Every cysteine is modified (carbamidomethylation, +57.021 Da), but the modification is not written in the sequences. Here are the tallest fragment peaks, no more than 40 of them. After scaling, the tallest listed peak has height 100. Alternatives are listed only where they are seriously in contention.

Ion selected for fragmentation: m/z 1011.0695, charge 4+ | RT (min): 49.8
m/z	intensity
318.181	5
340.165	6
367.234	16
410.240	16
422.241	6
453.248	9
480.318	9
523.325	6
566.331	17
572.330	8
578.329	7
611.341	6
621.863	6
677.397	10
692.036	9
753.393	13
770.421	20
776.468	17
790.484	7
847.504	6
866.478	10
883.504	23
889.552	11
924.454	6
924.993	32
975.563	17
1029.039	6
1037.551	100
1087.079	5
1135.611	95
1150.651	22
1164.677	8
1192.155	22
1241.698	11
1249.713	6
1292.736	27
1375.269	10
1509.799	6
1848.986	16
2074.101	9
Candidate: GFLPQNILPLAQPAVVLPVPQPEIMEVPKAKDTVYTK (prob. 0.90)
Molecular formula: C189H306N44O51S
Monoisotopic mass: 4040.2424 Da
Mass error: +1.6 ppm
Protein match: Beta-casein (CSN2, P05814)
Position in protein: 75-111
Measured neutral mass: 4040.249 Da
Explained peaks: 318.181 (b3), 367.234 (int PAVV), 410.240 (int PLAQ), 422.241 (int PVPQ), 453.248 (int LPQN), 480.318 (int PAVVL), 566.331 (int PQNIL), 578.329 (int PLAQPA), 611.341 (y5), 692.036 (y18^3+), 753.393 (b7-NH3), 770.421 (b7), 866.478 (b8-NH3), 883.504 (b8), 924.993 (y16^2+), 1029.039 (y18-NH3^2+), 1037.551 (y18^2+), 1087.079 (y19^2+), 1135.611 (y20^2+), 1150.651 (y10), 1164.677 (b11), 1192.155 (y21^2+), 1241.698 (y22^2+), 1249.713 (y11), 1292.736 (b12), 1375.269 (y25^2+), 1509.799 (y13), 1848.986 (y16), 2074.101 (y18)

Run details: Derived from Homo sapiens. Conditions of this sample: material: breast milk. For these spectra the fragmentation method was HCD.